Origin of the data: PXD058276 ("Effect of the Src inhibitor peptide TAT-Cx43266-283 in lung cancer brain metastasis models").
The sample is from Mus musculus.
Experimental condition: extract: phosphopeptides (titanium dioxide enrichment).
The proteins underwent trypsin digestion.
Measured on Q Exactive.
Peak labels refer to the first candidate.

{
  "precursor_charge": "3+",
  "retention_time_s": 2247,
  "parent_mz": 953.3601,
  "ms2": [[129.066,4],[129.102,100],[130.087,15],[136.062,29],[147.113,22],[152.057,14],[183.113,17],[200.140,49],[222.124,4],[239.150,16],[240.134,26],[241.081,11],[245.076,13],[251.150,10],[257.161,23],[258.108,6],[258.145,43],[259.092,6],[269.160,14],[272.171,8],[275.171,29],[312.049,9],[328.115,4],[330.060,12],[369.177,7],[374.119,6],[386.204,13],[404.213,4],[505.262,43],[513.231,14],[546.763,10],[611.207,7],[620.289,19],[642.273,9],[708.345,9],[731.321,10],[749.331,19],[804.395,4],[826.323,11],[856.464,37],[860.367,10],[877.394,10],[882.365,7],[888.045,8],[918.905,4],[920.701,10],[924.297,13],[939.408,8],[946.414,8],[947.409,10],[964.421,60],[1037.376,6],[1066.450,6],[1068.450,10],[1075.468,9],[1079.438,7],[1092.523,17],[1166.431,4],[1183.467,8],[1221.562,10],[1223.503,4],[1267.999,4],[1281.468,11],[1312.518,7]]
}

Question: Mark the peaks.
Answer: y1-H2O 129.10, y8 964.42, b2 200.14, y4 505.26, y2-NH3 258.15, y2 275.17, y2-H2O 257.16, y1 147.11, y5 620.29, y6 749.33, y9 1092.52, b2-NH3 183.11, y1-NH3 130.09, b5-H3PO4 513.23, b3-H3PO4 269.16, b8-H3PO4 924.30, internal ED 245.08, y3-H2O 386.20, internal EE-H2O 241.08, y7-NH3 860.37, precursor-H3PO4+++ 920.70, y7 877.39, y6-H2O 731.32, y9++ 546.76, y10 1221.56, b6-H3PO4 642.27, y8-H2O 946.41, b5 611.21, internal EDE 374.12, internal EE 259.09, internal QE 258.11, b9-H3PO4 1037.38, y15++ 918.91, b10-H3PO4 1166.43, y3 404.21

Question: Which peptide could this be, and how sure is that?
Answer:
* KAS(ph)EDES(ph)DLEDEEEKSQEDTEQK, 99%

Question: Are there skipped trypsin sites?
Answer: It contains 2, located after K1 and K15.